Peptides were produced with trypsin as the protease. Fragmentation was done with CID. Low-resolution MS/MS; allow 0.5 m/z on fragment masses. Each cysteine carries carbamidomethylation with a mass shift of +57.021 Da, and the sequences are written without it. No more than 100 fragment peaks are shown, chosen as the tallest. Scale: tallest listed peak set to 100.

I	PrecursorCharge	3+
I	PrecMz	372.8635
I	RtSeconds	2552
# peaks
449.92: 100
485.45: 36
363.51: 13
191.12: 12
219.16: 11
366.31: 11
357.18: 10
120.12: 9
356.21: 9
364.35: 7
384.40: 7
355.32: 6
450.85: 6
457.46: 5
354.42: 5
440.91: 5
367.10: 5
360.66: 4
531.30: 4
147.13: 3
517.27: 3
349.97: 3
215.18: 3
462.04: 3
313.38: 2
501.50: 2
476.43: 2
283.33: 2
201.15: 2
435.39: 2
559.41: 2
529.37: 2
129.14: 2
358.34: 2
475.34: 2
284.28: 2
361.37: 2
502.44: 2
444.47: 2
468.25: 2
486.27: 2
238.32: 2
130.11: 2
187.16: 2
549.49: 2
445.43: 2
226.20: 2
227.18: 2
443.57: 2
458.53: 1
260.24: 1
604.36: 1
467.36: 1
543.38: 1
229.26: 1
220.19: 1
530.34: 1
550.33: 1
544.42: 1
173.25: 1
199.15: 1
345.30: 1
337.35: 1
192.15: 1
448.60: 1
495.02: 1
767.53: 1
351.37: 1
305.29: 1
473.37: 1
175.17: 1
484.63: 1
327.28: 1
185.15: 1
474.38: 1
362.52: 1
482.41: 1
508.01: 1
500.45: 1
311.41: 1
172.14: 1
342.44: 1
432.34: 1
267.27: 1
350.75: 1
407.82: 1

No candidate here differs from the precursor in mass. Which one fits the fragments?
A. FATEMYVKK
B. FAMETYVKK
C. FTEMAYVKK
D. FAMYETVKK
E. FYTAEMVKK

Chosen: D (FAMYETVKK). Counting the matched b and y ions gives 5 for A, 8 for B, 3 for C, 11 for D and 4 for E.

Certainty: 99%
Peak identities: 147.13: y(1)+, 475.34: y(4)+, 384.40: y(6)++, 449.92: y(7)++, 485.45: y(8)++, 219.16: b(2)+, 356.21: y(3)-H2O+, 357.18: y(3)-NH3+, 201.15: b(2)-H2O+, 363.51: b(6)-H2O++, 191.12: a(2)+, 120.12: immonium F, 358.34: y(3)-NH3+ iso1